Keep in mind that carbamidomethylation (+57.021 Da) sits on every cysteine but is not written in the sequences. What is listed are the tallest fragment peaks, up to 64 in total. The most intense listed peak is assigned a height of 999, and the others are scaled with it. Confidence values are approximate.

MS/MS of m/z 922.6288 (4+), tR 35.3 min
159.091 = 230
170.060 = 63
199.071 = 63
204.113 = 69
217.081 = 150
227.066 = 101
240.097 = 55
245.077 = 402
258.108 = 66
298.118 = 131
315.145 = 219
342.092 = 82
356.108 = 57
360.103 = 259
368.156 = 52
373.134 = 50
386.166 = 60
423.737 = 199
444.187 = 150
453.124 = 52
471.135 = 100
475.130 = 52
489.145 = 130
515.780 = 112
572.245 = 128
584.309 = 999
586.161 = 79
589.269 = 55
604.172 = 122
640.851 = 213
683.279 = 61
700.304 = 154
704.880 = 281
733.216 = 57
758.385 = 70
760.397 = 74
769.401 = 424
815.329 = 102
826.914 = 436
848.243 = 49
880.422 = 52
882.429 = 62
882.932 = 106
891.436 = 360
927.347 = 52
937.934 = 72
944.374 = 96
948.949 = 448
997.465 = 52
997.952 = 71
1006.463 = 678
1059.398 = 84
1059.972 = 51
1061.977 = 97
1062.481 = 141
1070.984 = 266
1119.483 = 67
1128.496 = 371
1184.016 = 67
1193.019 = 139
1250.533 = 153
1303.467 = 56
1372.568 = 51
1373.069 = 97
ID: WQEQQDEDEDEDEDDEDEQIPSHPPRRPSH
P(correct): 99%
PTMs: none
Monoisotopic mass: 3686.4902 Da
Backbone bonds with an ion: 20 of 29
Source protein: Glycinin G4 (GY4, P02858)
Location: 276-305
Peptide ends: one end was not made by the enzyme
Residues the ladder does not order: W1-Q2, P21-H23, P24-H30
Assignments:
159.091: W immonium
217.081: internal DE-CO
227.066: internal DE-H2O
240.097: internal QE-H2O
245.077: internal DE
258.108: internal QE
298.118: b2-NH3
315.145: b2
342.092: internal DED-H2O
360.103: internal DED
368.156: internal QEQ-H2O
373.134: internal QDE
386.166: internal QEQ
423.737: y7²⁺
444.187: b3
475.130: internal DEDD
489.145: internal DEDE
572.245: b4
584.309: y10²⁺
640.851: y11²⁺
683.279: b5-NH3
700.304: b5
704.880: y12²⁺
760.397: y13-H2O²⁺
769.401: y13²⁺
815.329: b6
826.914: y14²⁺
882.429: y15-H2O²⁺
882.932: y15-H2O²⁺ 13C
891.436: y15²⁺
927.347: b7-NH3
944.374: b7
948.949: y16²⁺
997.465: y17-H2O²⁺
997.952: y17-NH3²⁺
1006.463: y17²⁺
1059.398: b8
1061.977: y18-H2O²⁺
1062.481: y18-H2O²⁺ 13C
1070.984: y18²⁺
1119.483: y19-H2O²⁺
1128.496: y19²⁺
1184.016: y20-H2O²⁺
1193.019: y20²⁺
1250.533: y21²⁺
1303.467: b10
1372.568: y23²⁺
1373.069: y23²⁺ 13C

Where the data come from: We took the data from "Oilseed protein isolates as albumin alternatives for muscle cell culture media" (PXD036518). The peptides come from proteins digested with trypsin. Acquisition details: instrument Orbitrap Exploris 480, fragmentation HCD.